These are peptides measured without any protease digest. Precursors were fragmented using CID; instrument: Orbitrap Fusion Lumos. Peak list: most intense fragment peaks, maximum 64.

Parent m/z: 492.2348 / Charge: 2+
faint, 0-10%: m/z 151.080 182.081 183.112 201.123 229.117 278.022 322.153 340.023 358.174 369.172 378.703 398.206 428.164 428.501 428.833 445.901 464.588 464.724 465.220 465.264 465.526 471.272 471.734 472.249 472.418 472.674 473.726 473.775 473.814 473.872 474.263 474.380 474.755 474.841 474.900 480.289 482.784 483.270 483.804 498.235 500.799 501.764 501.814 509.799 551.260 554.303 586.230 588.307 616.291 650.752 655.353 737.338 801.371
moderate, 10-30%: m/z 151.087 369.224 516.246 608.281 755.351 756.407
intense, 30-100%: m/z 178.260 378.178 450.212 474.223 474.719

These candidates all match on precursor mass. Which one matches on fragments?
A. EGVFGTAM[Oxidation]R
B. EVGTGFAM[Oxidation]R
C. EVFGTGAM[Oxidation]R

Selected: C, EVFGTGAM[Oxidation]R.

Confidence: 0.99
Assignments:
- a2, 201.123
- b2, 229.117
- y2, 322.153
- b3-H2O, 358.174
- y7-H2O 2+, 369.172
- y7 2+, 378.178
- y4, 450.212
- b5-H2O, 516.246
- y5, 551.260
- y6, 608.281
- y7-H2O, 737.338
- y7, 755.351